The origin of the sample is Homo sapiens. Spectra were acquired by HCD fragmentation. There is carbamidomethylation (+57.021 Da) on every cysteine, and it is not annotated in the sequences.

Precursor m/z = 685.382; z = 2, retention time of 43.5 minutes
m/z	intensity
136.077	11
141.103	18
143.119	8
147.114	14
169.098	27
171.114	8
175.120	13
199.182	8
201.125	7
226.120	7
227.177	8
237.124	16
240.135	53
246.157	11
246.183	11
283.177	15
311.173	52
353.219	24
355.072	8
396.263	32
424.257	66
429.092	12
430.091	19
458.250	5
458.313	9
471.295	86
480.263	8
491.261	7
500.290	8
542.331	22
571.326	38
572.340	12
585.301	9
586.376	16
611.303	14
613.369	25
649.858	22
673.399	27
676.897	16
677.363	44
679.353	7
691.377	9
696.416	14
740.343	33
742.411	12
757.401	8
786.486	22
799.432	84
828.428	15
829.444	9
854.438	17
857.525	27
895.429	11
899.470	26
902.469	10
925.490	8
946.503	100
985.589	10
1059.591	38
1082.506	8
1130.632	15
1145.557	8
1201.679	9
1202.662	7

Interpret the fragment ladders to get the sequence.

The precursor appears at m/z 685.382 with charge 2+; its neutral mass is 1368.749 Da.

Start at 19.018 (water plus a proton) and follow the y series from the C-terminus:
y1 147.114: +128.096 = K
y2 246.183: +99.069 = V
y4 471.295: +225.112 = a gap (could be P + Q, in either order)
y5 542.331: +71.036 = A
y6 613.369: +71.038 = A
y7 742.411: +129.042 = E
y8 799.432: +57.021 = G
y9 946.503: +147.071 = F
y10 1059.591: +113.088 = L/I
y11 1130.632: +71.041 = A
Difference between MH+ and the last y ion: 239.12 = residues left unassigned

Series: b; read from: N-terminus; start: a proton (1.007):
b2 169.098: +168.091 = a gap (could be A + P, in either order)
b3 240.135: +71.037 = A
b4 311.173: +71.038 = A
b5 424.257: +113.084 = L/I
b6 571.326: +147.069 = F
b 828.428: +257.102 = a gap (could be A + W, or C(+57.02) + P, or E + Q, in either order)
b 899.470: +71.042 = A

These steps get as far as <168.091>AALFGEAA<225.112>VK, leaving the gaps open. Mass does not tell L from I, so L stands for either.

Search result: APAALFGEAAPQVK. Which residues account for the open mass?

AP accounts for the 168.091 gap (calc. 168.090).
PQ accounts for the 225.112 gap (calc. 225.111).
Calculated mass 1368.740 Da; observed 1368.749 Da.

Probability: 0.99
Assignments:
141.103: a2
147.114: y1
169.098: b2
226.120: int(PQ)
240.135: b3
246.183: y2
283.177: a4
311.173: b4
353.219: int(PAAL)
396.263: a5
424.257: b5
471.295: y4
500.290: int(PAALF)
542.331: y5
571.326: b6
613.369: y6
649.858: y13++
742.411: y7
799.432: y8
828.428: b9
899.470: b10
946.503: y9
1059.591: y10
1130.632: y11